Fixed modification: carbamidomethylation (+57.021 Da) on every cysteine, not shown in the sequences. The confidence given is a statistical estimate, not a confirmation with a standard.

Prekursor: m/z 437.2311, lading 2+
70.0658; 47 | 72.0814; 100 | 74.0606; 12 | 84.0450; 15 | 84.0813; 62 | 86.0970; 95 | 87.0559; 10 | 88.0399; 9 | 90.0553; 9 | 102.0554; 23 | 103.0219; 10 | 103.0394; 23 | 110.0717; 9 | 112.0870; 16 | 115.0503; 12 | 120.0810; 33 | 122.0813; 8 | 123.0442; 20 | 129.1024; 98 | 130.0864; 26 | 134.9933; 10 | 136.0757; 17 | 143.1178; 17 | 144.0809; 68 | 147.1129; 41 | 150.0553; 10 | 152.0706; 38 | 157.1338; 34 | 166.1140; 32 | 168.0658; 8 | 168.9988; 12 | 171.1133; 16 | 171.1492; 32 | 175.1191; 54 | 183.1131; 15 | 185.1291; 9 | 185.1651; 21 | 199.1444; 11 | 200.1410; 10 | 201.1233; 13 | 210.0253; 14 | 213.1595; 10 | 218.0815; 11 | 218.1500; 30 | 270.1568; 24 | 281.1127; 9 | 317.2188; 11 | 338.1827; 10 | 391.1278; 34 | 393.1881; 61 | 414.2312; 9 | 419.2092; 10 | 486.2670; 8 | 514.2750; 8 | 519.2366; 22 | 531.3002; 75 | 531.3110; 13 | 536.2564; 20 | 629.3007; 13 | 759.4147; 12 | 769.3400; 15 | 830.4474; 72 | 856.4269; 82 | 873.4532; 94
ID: (+43.01)-ALDAERR [less likely, 25%]; or another sequence or form [more likely than not, 75%]
Observed mass: 872.448 Da
Peaks accounted for: {"immonium L/I": 86.0970, "prec": 873.4532, "y_4": 531.3002, "y_1": 175.1191, "immonium E": 102.0554, "immonium R-NH3": 112.0870, "immonium E-H2O": 84.0450, "y_5-NH3": 629.3007, "b_1": 115.0503, "y_6": 759.4147, "a_2": 200.1410, "a_1": 87.0559, "immonium D": 88.0399, "y_4-NH3": 514.2750}

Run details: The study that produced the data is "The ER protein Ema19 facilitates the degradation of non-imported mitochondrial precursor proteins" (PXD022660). Species listed for the study: Chlamydomonas reinhardtii and Saccharomyces cerevisiae. Recorded for this sample: material: cell lysate; medium: full medium with 2% glucose; extract: GFP-Trap co-immunoprecipitation, on-bead tryptic digest. The sample was digested using trypsin. What were the spectra measured on? Q Exactive HF. These are deconvoluted peaks, so an ion of higher charge, the precursor included, can appear at its 1+ m/z.